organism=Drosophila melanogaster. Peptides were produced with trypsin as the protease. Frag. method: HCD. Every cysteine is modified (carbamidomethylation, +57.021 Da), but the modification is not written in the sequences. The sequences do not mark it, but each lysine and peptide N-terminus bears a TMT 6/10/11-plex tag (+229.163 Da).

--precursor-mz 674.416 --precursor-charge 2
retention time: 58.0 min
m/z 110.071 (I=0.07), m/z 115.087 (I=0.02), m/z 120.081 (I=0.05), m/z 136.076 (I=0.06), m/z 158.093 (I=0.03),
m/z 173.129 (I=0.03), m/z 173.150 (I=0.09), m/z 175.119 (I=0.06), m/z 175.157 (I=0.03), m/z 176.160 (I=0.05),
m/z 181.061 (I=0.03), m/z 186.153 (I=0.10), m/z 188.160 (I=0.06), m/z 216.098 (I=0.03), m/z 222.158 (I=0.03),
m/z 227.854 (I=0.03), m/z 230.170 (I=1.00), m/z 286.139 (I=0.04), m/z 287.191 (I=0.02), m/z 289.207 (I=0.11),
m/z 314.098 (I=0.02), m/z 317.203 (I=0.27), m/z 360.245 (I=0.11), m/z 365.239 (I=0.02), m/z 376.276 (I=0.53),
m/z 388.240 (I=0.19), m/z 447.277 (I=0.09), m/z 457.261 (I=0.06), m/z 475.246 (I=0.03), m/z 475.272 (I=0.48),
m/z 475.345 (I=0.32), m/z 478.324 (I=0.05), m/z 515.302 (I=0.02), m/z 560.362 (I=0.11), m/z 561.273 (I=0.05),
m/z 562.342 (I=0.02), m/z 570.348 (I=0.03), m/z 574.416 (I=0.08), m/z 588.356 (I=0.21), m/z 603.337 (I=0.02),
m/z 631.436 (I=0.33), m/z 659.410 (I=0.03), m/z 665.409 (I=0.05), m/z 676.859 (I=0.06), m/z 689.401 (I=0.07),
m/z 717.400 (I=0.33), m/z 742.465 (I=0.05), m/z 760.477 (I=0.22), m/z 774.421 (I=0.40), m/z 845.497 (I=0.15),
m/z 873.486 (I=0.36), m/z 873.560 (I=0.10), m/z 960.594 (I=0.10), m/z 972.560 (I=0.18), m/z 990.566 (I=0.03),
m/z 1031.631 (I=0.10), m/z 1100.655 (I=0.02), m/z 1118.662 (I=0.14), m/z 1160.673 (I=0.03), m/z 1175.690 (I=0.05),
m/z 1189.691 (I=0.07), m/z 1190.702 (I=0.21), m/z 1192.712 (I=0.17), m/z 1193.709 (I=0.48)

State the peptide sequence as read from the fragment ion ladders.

For precursor m/z 674.416 and charge 2+: neutral mass 1346.817 Da.

y ladder (C-terminus first), start = water + proton (19.018):
y1 376.276: +357.258 = K(+229.16)
y2 475.345: +99.069 = V
y3 574.416: +99.071 = V
y4 631.436: +57.020 = G
y5 760.477: +129.041 = E
y6 873.560: +113.083 = L/I
y7 960.594: +87.034 = S
y8 1031.631: +71.037 = A
From the final y ion to the whole peptide (MH+): 316.19 = S with the terminal +229.16

Reading the b ions from the N-terminus, with a proton (1.007) as the start:
b1 317.203: +316.196 = S with the terminal +229.16
b2 388.240: +71.037 = A
b3 475.272: +87.032 = S
b4 588.356: +113.084 = L/I
b5 717.400: +129.044 = E
b6 774.421: +57.021 = G
b7 873.486: +99.065 = V
b8 972.560: +99.074 = V
Gap between the last b ion and the whole peptide (MH+, less water): 357.25 = K(+229.16)

Record: peptide SASIEGVVK, matched; mass 1346.818 Da, calculated. These steps cannot tell L from I.

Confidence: 99%
Fragment matches: 376.276 [y1]; 475.345 [y2]; 574.416 [y3]; 631.436 [y4]; 760.477 [y5]; 873.560 [y6]; 960.594 [y7]; 1031.631 [y8]; 317.203 [b1]; 388.240 [b2]; 475.272 [b3]; 588.356 [b4]; 717.400 [b5]; 774.421 [b6]; 873.486 [b7]; 972.560 [b8]; 742.465 [y5-H2O]; 457.261 [b3-H2O]; 570.348 [b4-H2O]; 289.207 [a1]; 360.245 [a2]; 447.277 [a3]; 560.362 [a4]; 689.401 [a5]; 845.497 [a7]; 665.409 [precursor-H2O^2+]; 286.139 [EGV internal]; 230.170 [cleaved tag]